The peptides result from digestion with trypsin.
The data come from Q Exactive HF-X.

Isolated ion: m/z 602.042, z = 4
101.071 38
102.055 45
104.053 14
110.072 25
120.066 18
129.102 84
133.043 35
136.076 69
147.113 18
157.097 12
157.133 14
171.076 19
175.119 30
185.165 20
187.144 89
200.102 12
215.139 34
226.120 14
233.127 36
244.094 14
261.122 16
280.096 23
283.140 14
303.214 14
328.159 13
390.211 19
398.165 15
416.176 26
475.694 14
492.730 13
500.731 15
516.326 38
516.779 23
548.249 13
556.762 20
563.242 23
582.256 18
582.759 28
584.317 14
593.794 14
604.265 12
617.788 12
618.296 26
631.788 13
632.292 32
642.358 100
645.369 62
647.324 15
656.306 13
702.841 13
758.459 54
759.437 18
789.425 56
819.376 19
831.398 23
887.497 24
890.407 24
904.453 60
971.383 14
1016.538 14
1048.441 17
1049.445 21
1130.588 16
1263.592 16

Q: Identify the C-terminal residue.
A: K (lysine).

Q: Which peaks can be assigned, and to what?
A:
* 147.113 = y1
* 303.214 = y2
* 516.326 = y4
* 645.369 = y5
* 758.459 = y6
* 887.497 = y7
* 1016.538 = y8
* 1130.588 = y9
* 647.324 = y10^2+
* 492.730 = b8^2+
* 556.762 = b9^2+
* 129.102 = y1-H2O
* 702.841 = y11-NH3^2+
* 226.120 = b4-NH3^2+
* 548.249 = b9-NH3^2+
* 101.071 = Q immonium
* 102.055 = E immonium
* 104.053 = M immonium
* 110.072 = H immonium
* 136.076 = Y immonium

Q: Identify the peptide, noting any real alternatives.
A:
- TKHTQQMEQYNEELENVRK - 99%
Looks chimeric with: GDKDFPEAAVR/2 at m/z 602.80, with y1 175.119, b4 416.176, y6 642.358, y7 789.425, y8 904.453